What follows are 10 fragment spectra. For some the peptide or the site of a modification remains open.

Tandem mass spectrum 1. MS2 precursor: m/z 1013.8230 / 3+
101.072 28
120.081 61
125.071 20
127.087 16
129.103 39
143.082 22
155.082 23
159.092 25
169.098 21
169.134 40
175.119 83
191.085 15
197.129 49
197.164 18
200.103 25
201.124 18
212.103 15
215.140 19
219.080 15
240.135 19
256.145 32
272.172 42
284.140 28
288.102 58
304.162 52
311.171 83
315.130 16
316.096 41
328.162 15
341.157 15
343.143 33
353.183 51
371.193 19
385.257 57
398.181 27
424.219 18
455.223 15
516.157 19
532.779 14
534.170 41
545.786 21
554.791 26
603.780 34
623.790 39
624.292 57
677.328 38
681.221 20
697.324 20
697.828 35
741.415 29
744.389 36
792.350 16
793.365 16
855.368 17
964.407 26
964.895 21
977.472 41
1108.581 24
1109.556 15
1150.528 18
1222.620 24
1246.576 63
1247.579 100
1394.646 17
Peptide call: EIQAQEGISGLPVNPWGGPPTS[Phospho]GNSTPLR
Posterior probability: 35%
Also possible: EIQAQEGISGLPVNPWGGPPT[Phospho]SGNSTPLR, probability 20%
These differ only in where the modification sits.
Interpreted peaks, assuming the first: y1 (175.119), y3 (385.257), y11 2+ (603.780), b3 (371.193), y11-H3PO4 2+ (554.791), y13-H3PO4 (1222.620), y15-H2O 2+ (793.365), b3-H2O (353.183), b4-H2O (424.219), b11-NH3 (1109.556), a2 (215.140), internal GGP (212.103), internal PVN (311.171), internal QEG (315.130), internal QAQ (328.162), internal NPW (398.181), Imm-Q (101.072), Imm-W (159.092)

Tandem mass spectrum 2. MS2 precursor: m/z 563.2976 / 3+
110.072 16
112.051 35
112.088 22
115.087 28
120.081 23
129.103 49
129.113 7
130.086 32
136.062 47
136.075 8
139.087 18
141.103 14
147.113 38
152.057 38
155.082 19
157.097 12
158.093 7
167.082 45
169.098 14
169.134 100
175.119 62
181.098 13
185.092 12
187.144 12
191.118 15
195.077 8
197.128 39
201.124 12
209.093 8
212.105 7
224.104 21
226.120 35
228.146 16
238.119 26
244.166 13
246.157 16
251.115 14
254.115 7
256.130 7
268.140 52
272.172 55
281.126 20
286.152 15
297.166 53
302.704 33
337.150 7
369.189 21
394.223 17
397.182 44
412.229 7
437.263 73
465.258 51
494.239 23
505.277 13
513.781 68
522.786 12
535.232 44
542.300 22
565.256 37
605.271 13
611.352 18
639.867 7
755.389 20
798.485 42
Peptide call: PVATS[Phospho]PSAVPRPTTVK
Posterior probability: 75%
Also possible: PVATSPS[Phospho]AVPRPTTVK, probability 10%
These differ only in where the modification sits.
Interpreted peaks, assuming the first: y1 (147.113), y7 (798.485), b2 (197.128), y1-H2O (129.103), y1-NH3 (130.086), y12-H3PO4 2+ (611.352), a2 (169.134), Imm-R-NH3 (112.088), Imm-R (129.113)

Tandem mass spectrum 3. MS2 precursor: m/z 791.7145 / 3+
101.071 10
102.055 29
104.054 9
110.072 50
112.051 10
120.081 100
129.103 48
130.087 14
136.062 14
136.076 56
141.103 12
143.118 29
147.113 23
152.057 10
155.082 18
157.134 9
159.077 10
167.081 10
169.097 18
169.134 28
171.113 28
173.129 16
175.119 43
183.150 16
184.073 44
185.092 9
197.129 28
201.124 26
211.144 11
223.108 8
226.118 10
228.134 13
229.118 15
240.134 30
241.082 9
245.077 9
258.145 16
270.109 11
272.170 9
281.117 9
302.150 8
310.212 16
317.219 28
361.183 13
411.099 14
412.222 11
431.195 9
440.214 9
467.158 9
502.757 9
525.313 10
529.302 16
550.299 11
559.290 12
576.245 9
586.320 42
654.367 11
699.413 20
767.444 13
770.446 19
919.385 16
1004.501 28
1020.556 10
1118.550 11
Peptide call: APYNISS[Phospho]PTSALASYALGPDGLK
Posterior probability: 35%
Also possible: APYNISSPTSALAS[Phospho]YALGPDGLK, probability 25%; APYNIS[Phospho]SPTSALASYALGPDGLK, probability 15%; APYNISSPTS[Phospho]ALASYALGPDGLK, probability 10%
These differ only in where the modification sits.
Interpreted peaks, assuming the first: y1 (147.113), y3 (317.219), y5 (529.302), y6 (586.320), y7 (699.413), y8 (770.446), y10 (1020.556), b2 (169.097), b5 (559.290), y1-H2O (129.103), y1-NH3 (130.087), a2 (141.103), internal GPD (270.109), Imm-Y (136.076)

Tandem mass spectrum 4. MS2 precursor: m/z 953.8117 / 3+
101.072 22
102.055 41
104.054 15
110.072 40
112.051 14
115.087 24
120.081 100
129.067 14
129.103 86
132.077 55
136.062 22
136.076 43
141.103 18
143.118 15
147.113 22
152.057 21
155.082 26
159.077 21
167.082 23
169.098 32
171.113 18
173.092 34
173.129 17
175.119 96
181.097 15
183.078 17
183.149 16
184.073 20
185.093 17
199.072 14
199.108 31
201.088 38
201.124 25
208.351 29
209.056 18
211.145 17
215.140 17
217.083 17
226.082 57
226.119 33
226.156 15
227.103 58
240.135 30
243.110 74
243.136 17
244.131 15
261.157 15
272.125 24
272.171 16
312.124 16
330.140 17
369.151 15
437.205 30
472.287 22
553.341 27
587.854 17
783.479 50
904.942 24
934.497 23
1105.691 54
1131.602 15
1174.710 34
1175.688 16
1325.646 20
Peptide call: NQSGISSSATEGPVGSKS[Phospho]PPKPLTPSIR
Posterior probability: 85%
Interpreted peaks: y1 (175.119), y4 (472.287), y7 (783.479), y10 (1105.691), y10 2+ (553.341), b2 (243.110), b3 (330.140), y11-H3PO4 (1174.710), y11-H3PO4 2+ (587.854), y23-H3PO4 2+ (1131.602), b2-NH3 (226.082), b4-H2O (369.151), internal VGS-H2O (226.119), internal VGS (244.131), Imm-Q (101.072), Imm-E (102.055)

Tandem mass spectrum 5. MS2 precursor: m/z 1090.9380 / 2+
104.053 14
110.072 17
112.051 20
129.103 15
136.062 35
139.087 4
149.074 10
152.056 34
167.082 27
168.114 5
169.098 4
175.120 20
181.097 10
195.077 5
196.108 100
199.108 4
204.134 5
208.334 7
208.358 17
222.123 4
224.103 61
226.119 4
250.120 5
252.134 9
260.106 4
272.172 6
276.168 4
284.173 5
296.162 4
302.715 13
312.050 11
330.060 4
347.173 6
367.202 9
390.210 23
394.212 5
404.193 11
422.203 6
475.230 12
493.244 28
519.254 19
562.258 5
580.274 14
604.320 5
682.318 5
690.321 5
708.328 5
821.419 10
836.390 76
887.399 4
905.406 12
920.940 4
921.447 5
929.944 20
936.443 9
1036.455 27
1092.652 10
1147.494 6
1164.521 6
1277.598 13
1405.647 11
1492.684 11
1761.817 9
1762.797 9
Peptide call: GS[Phospho]PPTASGALQMS[Phospho]PGYENTR
Posterior probability: 98%
Interpreted peaks: y1 (175.120), y2 (276.168), y3 (390.210), y4 (519.254), y5 (682.318), y7 (836.390), y8-H3PO4 (905.406), y9-H3PO4 (1036.455), y10-H3PO4 (1164.521), y11-H3PO4 (1277.598), y13-H3PO4 (1405.647), y14-H3PO4 (1492.684), y17-H3PO4 (1761.817), y18-H3PO4 2+ (929.944), b3-H3PO4 (224.103), b5-H3PO4 (422.203), b6-H3PO4 (493.244), b7-H3PO4 (580.274), b9-H3PO4 (708.328), b10-H3PO4 (821.419), internal PT-H2O (181.097), internal PT (199.108), internal QM (260.106), internal PPT (296.162), internal PPTA (367.202), Imm-M (104.053)

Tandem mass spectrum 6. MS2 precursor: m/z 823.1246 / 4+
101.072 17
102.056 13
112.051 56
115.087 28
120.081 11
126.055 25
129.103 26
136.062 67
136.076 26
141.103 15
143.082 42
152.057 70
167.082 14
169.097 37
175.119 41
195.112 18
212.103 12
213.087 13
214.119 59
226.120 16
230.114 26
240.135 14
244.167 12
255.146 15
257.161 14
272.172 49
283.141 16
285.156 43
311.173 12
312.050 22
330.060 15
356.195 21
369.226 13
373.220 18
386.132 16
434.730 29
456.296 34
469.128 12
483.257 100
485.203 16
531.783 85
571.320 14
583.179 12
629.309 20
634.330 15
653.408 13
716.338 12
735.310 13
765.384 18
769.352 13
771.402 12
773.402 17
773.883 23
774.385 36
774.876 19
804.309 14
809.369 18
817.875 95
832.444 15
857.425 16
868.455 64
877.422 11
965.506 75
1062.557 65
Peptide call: AAAAATQMSSKPDNS[Phospho]TATQSGGNPPPAEDLAPR
Posterior probability: 20%
Also possible: AAAAATQMSS[Phospho]KPDNSTATQSGGNPPPAEDLAPR, probability 20%; AAAAATQMS[Phospho]SKPDNSTATQSGGNPPPAEDLAPR, probability 20%; AAAAATQMSSKPDNSTATQS[Phospho]GGNPPPAEDLAPR, probability 10%
These differ only in where the modification sits.
Interpreted peaks, assuming the first: y1 (175.119), y2 (272.172), y4 (456.296), y5 (571.320), y7 (771.402), y8 (868.455), y8 2+ (434.730), y9 (965.506), y9 2+ (483.257), y10 (1062.557), y10 2+ (531.783), b2 (143.082), b3 (214.119), b4 (285.156), b5 (356.195), b8 (716.338), y2-NH3 (255.146), a2 (115.087), a4 (257.161), internal PA-CO (141.103), internal PA (169.097), internal PP (195.112), internal NP (212.103), internal PD (213.087), internal TQ (230.114), Imm-Q (101.072), Imm-E (102.056)

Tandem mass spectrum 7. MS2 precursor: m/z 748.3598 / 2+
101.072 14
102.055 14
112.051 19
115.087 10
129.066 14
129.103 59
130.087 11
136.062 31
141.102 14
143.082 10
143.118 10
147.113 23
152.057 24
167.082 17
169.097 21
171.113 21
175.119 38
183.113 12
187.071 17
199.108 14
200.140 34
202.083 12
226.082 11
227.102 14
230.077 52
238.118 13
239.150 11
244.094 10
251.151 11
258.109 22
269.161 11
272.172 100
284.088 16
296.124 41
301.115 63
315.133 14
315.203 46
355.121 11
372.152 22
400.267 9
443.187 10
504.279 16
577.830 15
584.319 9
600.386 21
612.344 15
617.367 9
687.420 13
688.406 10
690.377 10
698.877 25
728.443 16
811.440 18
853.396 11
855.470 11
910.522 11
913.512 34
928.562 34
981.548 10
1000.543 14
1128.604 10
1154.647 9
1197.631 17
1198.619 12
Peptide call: SSS[Phospho]PESLQSIRPK
Posterior probability: 65%
Also possible: S[Phospho]SSPESLQSIRPK, probability 20%
These differ only in where the modification sits.
Interpreted peaks, assuming the first: y1 (147.113), y3 (400.267), y5 (600.386), y6 (728.443), y8 (928.562), y10 (1154.647), y10 2+ (577.830), y1-H2O (129.103), y1-NH3 (130.087), y11-H3PO4 2+ (612.344), b3-H3PO4 (244.094), Imm-Q (101.072), Imm-E (102.055)

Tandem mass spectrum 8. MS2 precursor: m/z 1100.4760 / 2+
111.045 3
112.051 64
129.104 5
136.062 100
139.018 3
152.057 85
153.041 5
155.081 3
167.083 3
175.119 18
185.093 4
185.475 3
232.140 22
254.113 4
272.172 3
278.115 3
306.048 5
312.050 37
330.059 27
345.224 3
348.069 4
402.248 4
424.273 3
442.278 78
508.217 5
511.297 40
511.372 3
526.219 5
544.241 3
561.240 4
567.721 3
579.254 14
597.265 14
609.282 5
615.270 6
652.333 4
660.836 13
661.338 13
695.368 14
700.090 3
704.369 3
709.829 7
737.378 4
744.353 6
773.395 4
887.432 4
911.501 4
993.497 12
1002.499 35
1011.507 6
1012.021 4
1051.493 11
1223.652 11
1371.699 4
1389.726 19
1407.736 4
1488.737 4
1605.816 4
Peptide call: AGPSSSGAPS[Phospho]PTNGGSAKS[Phospho]PLGR
Posterior probability: 75%
Also possible: AGPS[Phospho]SSGAPSPTNGGSAKS[Phospho]PLGR, probability 10%
These differ only in where the modification sits.
Interpreted peaks, assuming the first: y1 (175.119), y2 (232.140), y3 (345.224), y4 (442.278), y5 (609.282), y6 (737.378), b7 (544.241), b8 (615.270), y5-H3PO4 (511.297), y10-H3PO4 (911.501), y13-H3PO4 (1223.652), y15-H3PO4 2+ (744.353), b7-H2O (526.219), b8-H2O (597.265), precursor-H3PO4 2+ (1051.493)

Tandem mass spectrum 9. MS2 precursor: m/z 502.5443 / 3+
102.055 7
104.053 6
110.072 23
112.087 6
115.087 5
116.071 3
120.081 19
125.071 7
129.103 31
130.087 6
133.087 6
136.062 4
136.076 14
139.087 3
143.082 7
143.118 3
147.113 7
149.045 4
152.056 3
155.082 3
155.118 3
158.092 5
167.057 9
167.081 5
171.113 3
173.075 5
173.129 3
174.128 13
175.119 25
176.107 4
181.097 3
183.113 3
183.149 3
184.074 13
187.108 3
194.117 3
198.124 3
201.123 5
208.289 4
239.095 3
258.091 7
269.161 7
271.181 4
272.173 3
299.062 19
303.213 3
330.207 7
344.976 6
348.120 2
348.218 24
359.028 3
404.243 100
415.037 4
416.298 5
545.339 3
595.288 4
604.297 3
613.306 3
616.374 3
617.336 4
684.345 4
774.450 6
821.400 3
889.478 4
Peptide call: S[Phospho]MGSLEHAGHQGSK
Posterior probability: 75%
Also possible: SMGS[Phospho]LEHAGHQGSK, probability 15%
These differ only in where the modification sits.
Interpreted peaks, assuming the first: y1 (147.113), y6 (613.306), y7 (684.345), y8 (821.400), y12 2+ (604.297), y1-H2O (129.103), y1-NH3 (130.087), y6-H2O (595.288), b3-H3PO4 (258.091), Imm-E (102.055), Imm-M (104.053), Imm-H (110.072)

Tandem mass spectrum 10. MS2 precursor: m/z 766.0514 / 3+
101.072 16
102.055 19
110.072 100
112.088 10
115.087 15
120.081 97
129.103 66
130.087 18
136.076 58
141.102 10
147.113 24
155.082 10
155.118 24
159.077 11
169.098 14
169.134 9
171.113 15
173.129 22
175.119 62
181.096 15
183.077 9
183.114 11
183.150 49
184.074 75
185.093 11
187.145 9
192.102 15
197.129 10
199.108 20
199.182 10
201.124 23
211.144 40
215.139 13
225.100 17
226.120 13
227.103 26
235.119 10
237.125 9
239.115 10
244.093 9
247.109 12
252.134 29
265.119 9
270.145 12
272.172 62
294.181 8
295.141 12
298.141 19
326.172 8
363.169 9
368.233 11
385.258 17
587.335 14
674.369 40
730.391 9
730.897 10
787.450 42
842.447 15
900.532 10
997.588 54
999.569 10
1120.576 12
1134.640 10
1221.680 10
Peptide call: LSS[Phospho]LDQLTHSHPLLSAMPLR
Posterior probability: 70%
Also possible: LSSLDQLT[Phospho]HSHPLLSAMPLR, probability 10%; LS[Phospho]SLDQLTHSHPLLSAMPLR, probability 5%
These differ only in where the modification sits.
Interpreted peaks, assuming the first: y1 (175.119), y3 (385.258), y5 (587.335), y6 (674.369), y7 (787.450), y8 (900.532), y9 (997.588), y10 (1134.640), y11 (1221.680), y13 2+ (730.391), b2 (201.124), y3-NH3 (368.233), y15-NH3 2+ (842.447), b2-H2O (183.114), b3-H3PO4 (270.145), a2 (173.129), Imm-Q (101.072), Imm-H (110.072), Imm-R-NH3 (112.088), y13 2+ M+1 (730.897)

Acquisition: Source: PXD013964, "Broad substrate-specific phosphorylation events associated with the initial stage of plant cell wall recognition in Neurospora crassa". Sample origin: Neurospora crassa. Digestion: trypsin. Mass spectrometer used: Q Exactive.